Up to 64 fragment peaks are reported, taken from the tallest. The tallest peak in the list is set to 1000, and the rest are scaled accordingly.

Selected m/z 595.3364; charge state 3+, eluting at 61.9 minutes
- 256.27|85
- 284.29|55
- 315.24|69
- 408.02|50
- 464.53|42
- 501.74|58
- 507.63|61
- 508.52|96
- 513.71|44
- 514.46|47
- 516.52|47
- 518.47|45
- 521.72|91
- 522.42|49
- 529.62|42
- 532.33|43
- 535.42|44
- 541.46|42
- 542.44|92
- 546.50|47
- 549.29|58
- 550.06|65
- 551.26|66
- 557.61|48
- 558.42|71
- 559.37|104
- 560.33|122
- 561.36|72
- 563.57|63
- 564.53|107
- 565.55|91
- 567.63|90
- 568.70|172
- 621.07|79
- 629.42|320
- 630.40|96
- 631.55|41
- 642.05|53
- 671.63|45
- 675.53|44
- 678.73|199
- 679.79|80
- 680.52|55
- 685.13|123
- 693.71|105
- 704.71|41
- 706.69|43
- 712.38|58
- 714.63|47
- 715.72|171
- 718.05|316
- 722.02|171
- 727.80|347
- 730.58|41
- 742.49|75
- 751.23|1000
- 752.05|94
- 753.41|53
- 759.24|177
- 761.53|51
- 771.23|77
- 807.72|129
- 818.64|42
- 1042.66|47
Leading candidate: [Carbamidomethyl]-ILAADKPYILPDELR - favoured, 80%
Observed mass: 1782.987 Da
Peak labels: 256.27 a2, 284.29 b2, 521.72 b9^2, 532.33 y4, 541.46 b5, 558.42 y9^2, 629.42 y5, 630.40 y5 13C, 715.72 y12^2, 742.49 y6, 751.23 y13^2, 807.72 y14^2, 1042.66 b9

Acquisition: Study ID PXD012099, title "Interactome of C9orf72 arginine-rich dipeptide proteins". organism=Drosophila melanogaster. Sample details: material: brain (adult neurons); genotype: elavGS-driven polyPR (90-100 repeats) with GSTAP tag; treatment: bait: polyPR; extract: tandem affinity purification (GSTAP). enzyme=trypsin. These are CID spectra acquired on LTQ Orbitrap Velos. Fragment masses are of low resolution, good to about 0.5 m/z.